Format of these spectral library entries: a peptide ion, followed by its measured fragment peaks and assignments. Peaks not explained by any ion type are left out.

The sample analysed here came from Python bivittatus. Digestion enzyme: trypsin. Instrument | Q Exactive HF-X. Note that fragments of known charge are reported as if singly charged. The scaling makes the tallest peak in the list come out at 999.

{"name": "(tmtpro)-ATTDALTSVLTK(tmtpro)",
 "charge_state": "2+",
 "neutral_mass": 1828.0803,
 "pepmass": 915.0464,
 "MZ": [305.215, 348.257, 376.252, 451.320, 477.300, 552.368, 578.348, 665.452, 693.375, 764.412, 764.521, 851.553, 877.496, 952.601, 978.544, 1047.565, 1065.579, 1136.724, 1146.635, 1164.647, 1277.729, 1378.777, 1453.846, 1829.088],
 "I": [255, 44, 168, 391, 57, 212, 40, 188, 229, 157, 59, 89, 159, 102, 97, 77, 61, 87, 118, 50, 88, 46, 34, 999],
 "ion": ["tag ion", "a1", "b1", "y1", "b2", "y2", "b3", "y3", "b4", "b5", "y4", "y5", "b6", "y6", "b7", "b8-H2O", "b8", "y8", "b9-H2O", "b9", "b10", "b11", "y11", "prec"]}
Chance of being right: 0.99

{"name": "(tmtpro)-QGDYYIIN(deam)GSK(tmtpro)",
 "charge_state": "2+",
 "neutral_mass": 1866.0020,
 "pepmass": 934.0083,
 "MZ": [136.076, 305.215, 433.274, 451.321, 490.295, 538.353, 595.374, 605.322, 710.402, 740.391, 768.386, 823.486, 903.455, 931.449, 936.570, 1016.537, 1044.534, 1099.633, 1157.618, 1262.697],
 "I": [38, 271, 345, 424, 74, 128, 999, 667, 647, 71, 351, 399, 161, 275, 81, 79, 554, 105, 306, 181],
 "ion": ["immonium Y", "tag ion", "b1", "y1", "b2", "y2", "y3", "b3", "y4", "a4", "b4", "y5", "a5", "b5", "y6", "a6", "b6", "y7", "b7", "y8"]}
Chance of being right: 0.99

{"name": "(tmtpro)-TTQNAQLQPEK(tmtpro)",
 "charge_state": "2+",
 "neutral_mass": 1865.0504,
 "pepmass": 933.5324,
 "MZ": [305.214, 378.267, 406.262, 451.320, 489.300, 507.310, 580.363, 617.359, 635.369, 659.405, 677.415, 721.418, 749.411, 787.464, 788.448, 792.453, 805.474, 820.448, 918.558, 920.512, 921.516, 931.483, 948.507, 949.510, 1029.595, 1033.598, 1044.567, 1046.619, 1061.591, 1117.655, 1172.626, 1189.650, 1231.698],
 "I": [85, 24, 126, 260, 17, 71, 36, 18, 107, 21, 999, 27, 189, 41, 147, 35, 110, 198, 110, 23, 24, 26, 166, 185, 42, 39, 25, 46, 331, 55, 71, 489, 32],
 "ion": ["tag ion", "a1", "b1", "y1", "b2-H2O", "b2", "y2", "b3-H2O", "b3", "y3-H2O", "y3", "a4", "b4", "y4-H2O", "y4-NH3", "a5", "y4", "b5", "y5", "a6", "a6 M+1", "b6-NH3", "b6", "b6 M+1", "y6-NH3", "a7", "b7-NH3", "y6", "b7", "y7", "b8-NH3", "b8", "y8"]}
Chance of being right: 0.99